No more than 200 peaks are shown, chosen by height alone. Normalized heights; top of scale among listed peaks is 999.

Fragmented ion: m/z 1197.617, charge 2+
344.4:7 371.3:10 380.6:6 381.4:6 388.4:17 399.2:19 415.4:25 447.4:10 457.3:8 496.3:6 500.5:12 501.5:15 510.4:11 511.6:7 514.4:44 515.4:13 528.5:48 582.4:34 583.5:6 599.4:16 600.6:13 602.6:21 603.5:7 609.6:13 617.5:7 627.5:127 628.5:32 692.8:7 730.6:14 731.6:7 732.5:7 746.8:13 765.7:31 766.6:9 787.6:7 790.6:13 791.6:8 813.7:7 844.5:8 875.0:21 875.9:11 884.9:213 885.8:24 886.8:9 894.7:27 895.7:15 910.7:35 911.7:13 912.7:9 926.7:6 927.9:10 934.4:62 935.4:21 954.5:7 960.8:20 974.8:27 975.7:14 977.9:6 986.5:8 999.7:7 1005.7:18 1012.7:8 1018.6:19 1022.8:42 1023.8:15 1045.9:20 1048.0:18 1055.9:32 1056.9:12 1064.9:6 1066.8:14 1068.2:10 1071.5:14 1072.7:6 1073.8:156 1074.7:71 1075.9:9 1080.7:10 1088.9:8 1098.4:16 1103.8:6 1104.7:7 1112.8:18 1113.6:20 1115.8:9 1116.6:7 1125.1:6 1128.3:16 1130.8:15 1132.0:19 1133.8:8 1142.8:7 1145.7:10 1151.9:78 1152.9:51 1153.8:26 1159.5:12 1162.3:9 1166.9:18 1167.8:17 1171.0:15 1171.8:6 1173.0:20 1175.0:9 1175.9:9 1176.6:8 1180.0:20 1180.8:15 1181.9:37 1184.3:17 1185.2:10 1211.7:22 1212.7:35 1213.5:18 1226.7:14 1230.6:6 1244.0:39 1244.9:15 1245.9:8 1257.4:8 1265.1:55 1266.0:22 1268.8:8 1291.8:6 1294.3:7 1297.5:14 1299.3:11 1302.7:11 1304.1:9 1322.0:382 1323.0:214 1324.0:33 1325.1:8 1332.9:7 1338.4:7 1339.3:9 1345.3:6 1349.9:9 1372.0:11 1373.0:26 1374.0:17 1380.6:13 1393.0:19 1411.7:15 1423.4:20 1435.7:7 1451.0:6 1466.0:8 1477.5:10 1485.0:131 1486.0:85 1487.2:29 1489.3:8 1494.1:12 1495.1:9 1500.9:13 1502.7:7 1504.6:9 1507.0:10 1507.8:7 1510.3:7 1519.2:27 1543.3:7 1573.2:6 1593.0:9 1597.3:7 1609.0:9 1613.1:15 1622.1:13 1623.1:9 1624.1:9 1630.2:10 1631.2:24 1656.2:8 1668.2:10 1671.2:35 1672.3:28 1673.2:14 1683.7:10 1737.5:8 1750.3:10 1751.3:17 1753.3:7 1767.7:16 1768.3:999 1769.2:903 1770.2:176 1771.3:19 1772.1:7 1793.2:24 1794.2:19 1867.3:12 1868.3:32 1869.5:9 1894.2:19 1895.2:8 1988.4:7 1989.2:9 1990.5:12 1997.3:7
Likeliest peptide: AVIDEVPWYGLEQEYTLLQK, 0.50; else AVIDEVPWYGIEQEYTLLQK, 0.50
I/L variants: identical fragment masses.
Neutral mass: 2393.219 Da
Peak identities for the leading candidate: y14 at 1768.3 | y14 isotope at 1769.2 | y11 at 1322.0 | y11 isotope at 1323.0 | y14(2+) at 884.9 | b9 at 1073.8 | y12 at 1485.0 | b6 at 627.5 | y12 isotope at 1486.0 | y9 at 1151.9 | b9 isotope at 1074.7 | y15(2+) at 934.4 | y10 at 1265.1 | y9 isotope at 1152.9 | b5 at 528.5 | y8 at 1022.8 | b11 at 1244.0 | b8 at 910.7 | y13 at 1671.2 | b9-H2O at 1055.9 | b6 isotope at 628.5 | y6 at 765.7 | y13 isotope at 1672.3 | y7 at 894.7 | b12 at 1373.0 | b15 at 1793.2 | y10 isotope at 1266.0 | y5 at 602.6 | b15 isotope at 1794.2 | b12 isotope at 1374.0 | y7 isotope at 895.7 | b11 isotope at 1244.9 | y8 isotope at 1023.8 | b8 isotope at 911.7 | b9-H2O isotope at 1056.9 | y6 isotope at 766.6 | y5 isotope at 603.5

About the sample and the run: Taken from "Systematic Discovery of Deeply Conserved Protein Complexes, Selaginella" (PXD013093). Sample source (organism): Selaginella moellendorffii. Sample conditions: run type: fraction series; material: green tissue; extract: native protein extract, size exclusion chromatography; fraction: SEC fraction 04. Digestion of the proteins employed trypsin. MS used: Orbitrap Fusion Lumos. MS2 resolution: low (0.5 m/z tolerance).